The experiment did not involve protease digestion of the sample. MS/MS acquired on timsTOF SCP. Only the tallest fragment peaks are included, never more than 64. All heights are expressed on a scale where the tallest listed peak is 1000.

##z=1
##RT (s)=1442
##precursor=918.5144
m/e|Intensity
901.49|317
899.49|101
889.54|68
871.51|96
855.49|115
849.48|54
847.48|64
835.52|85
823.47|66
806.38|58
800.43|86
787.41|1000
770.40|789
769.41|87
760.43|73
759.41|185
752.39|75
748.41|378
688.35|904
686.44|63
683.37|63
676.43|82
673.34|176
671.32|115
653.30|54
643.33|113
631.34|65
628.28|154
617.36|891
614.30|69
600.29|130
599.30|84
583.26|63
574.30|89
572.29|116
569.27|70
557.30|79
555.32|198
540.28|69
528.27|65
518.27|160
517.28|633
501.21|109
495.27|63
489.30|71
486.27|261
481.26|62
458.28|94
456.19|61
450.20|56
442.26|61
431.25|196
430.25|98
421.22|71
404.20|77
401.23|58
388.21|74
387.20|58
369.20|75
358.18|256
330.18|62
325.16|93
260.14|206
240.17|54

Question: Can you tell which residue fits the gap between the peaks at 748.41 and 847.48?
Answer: A gap of 99.07 fits valine (V), residue mass 99.07.

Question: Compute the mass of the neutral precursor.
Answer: Neutral mass = 1 × (m/z − 1.00728) = 917.507 Da.

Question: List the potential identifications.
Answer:
1) AVMKSGNVL (confidence 99%)

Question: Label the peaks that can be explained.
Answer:
ion	m/z
b8+	787.41
b7+	688.35
y6+	617.36
b8-NH3+	770.40
b5+	517.28
y7+	748.41
parent-NH3+	901.49
int. SGNV	358.18
int. MK	260.14
a8+	759.41
b7-NH3+	671.32
b4+	430.25
b6+	574.30
b8-H2O+	769.41
int. MKSG	404.20
y8+	847.48
int. KSGN	387.20

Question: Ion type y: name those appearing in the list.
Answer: y6, y7 and y8.

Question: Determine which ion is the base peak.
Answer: The peak at m/z 787.41 is the ion b8+, which here means the first 8 residues (AVMKSGNV), charge 1+.